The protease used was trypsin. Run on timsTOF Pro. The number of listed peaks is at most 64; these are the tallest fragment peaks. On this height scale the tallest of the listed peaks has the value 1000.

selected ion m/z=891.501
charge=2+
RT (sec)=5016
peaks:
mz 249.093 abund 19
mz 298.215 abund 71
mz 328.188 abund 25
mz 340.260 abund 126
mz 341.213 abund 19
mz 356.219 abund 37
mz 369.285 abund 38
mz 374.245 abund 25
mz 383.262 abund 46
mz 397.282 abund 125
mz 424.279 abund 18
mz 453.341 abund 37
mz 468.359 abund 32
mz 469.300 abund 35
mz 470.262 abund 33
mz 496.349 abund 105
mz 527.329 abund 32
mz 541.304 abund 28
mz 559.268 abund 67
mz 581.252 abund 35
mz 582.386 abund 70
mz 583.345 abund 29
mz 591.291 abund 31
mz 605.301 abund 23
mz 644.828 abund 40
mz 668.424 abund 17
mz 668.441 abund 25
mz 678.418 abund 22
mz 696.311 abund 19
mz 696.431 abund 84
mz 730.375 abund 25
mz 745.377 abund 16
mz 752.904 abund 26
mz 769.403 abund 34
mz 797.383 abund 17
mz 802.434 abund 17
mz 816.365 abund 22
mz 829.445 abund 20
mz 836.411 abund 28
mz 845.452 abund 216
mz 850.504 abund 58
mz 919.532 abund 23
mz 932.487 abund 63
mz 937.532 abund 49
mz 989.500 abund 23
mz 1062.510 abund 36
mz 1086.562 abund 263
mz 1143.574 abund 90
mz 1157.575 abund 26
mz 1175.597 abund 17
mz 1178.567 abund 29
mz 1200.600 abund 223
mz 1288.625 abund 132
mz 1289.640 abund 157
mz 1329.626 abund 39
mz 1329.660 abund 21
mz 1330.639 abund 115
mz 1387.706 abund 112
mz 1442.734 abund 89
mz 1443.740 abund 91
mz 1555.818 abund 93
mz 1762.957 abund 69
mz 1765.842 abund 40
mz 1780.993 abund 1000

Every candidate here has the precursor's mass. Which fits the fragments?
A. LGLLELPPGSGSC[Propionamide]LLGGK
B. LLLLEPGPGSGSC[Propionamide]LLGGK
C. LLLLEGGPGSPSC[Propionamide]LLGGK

The answer is C.

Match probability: 0.99
Peak assignments: 340.260 is b3, 356.219 is internal-LLE, 374.245 is y4, 453.341 is b4, 469.300 is internal-LLLE, 582.386 is b5, 678.418 is b7-H2O, 696.431 is b7, 769.403 is y16-H2O^2, 845.452 is y8, 850.504 is b9, 919.532 is b10-H2O, 932.487 is y9, 937.532 is b10, 989.500 is y10, 1086.562 is y11, 1143.574 is y12, 1200.600 is y13, 1329.660 is y14, 1442.734 is y15, 1443.740 is y15 13C, 1555.818 is y16